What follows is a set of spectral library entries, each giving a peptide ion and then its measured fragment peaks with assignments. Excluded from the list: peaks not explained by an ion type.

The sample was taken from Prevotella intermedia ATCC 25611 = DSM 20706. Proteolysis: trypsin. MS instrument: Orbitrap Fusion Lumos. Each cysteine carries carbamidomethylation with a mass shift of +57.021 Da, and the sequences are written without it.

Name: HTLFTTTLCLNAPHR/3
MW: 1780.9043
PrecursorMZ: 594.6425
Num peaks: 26
110.071 21 immonium H
120.081 9 immonium F
133.043 30 immonium C(cam)
175.119 23 y1
200.139 26 internal LN-CO
228.134 10 internal LN
239.114 19 b2
392.704 26 b7-H2O^2
409.231 61 y3
434.217 12 y7^2
449.247 11 b8-H2O^2
480.269 32 y4
499.267 14 b4
577.284 9 y5-NH3
582.305 10 b5-H2O
600.315 13 b5
683.353 26 b6-H2O
707.396 65 y6
784.399 41 b7-H2O
802.412 28 b7
850.402 13 y7-NH3
867.426 100 y7
897.483 21 b8-H2O
915.497 21 b8
980.511 23 y8
1075.526 14 b9
Chance of being right: 99%

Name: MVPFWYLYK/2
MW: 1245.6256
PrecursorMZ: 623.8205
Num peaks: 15
104.053 19 immonium M
129.102 43 y1-H2O
130.086 26 y1-NH3
147.113 49 y1
203.122 100 a2
231.116 18 b2
310.177 21 y2
431.208 25 internal PFW
508.766 41 y7^2
586.325 20 y4
594.272 30 internal PFWY
707.356 19 internal PFWYL
772.403 45 y5
919.472 42 y6
1016.524 47 y7
Chance of being right: 99%

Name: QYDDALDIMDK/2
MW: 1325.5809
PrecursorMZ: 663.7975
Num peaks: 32
101.071 14 a1
129.102 23 y1-H2O
130.086 18 y1-NH3
136.076 30 immonium Y
147.113 48 y1
229.118 16 internal LD
231.061 22 internal DD
244.129 12 y2-H2O
262.140 100 y2
264.134 65 a2
274.119 18 b2-H2O
275.103 54 b2-NH3
300.156 16 internal DAL
302.099 27 internal DDA
389.146 18 b3-H2O
390.130 36 b3-NH3
393.181 97 y3
415.183 20 internal DDAL
504.173 31 b4-H2O
505.158 74 b4-NH3
506.265 63 y4
575.210 21 b5-H2O
576.196 30 b5-NH3
621.292 82 y5
654.793 64 precursor-H2O^2
688.295 13 b6-H2O
734.376 62 y6
803.321 76 b7-H2O
805.413 48 y7
916.405 20 b8-H2O
920.440 31 y8
1035.467 50 y9
Chance of being right: 99%